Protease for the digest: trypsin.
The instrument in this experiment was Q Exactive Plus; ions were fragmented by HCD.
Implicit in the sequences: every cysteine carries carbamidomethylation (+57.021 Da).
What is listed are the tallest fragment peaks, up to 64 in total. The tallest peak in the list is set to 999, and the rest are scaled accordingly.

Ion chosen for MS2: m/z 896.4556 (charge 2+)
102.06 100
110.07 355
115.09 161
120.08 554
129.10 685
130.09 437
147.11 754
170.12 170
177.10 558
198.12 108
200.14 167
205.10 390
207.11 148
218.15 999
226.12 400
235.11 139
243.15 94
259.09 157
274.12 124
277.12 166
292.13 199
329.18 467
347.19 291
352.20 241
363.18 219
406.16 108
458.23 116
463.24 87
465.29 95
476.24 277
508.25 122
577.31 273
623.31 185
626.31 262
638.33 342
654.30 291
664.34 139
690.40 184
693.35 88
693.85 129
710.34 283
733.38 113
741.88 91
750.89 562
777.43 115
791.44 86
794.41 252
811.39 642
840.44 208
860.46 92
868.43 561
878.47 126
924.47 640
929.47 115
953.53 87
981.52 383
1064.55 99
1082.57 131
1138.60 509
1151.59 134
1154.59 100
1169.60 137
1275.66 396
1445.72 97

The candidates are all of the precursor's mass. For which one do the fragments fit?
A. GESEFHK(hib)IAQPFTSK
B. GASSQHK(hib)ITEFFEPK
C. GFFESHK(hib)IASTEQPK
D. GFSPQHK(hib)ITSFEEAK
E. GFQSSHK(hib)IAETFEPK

Answer: D, GFSPQHK(hib)ITSFEEAK.

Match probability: 0.90
Labelled peaks:
102.06,imm(E)
110.07,imm(H)
120.08,imm(F)
129.10,y1-H2O
130.09,y1-NH3
147.11,y1
177.10,a2
198.12,PQ-CO internal
200.14,y2-H2O
205.10,b2
207.11,FS-CO internal
218.15,y2
226.12,PQ internal
235.11,FS internal
259.09,EE internal
274.12,b3-H2O
277.12,FE internal
292.13,b3
329.18,y3-H2O
347.19,y3
352.20,HK(hib) internal
363.18,PQH internal
406.16,FEE internal
458.23,y4-H2O
465.29,HK(hib)I internal
476.24,y4
577.31,PQHK(hib) internal
623.31,y5
626.31,a6
638.33,y10^2
654.30,b6
690.40,PQHK(hib)I internal
693.35,y11-H2O^2
693.85,y11-NH3^2
710.34,y6
741.88,y12-H2O^2
750.89,y12^2
791.44,PQHK(hib)IT internal
794.41,y13^2
811.39,y7
840.44,a7
868.43,b7
924.47,y8
953.53,a8
981.52,b8
1064.55,b9-H2O
1082.57,b9
1138.60,y9
1151.59,b10-H2O
1169.60,b10
1275.66,y10
1445.72,b12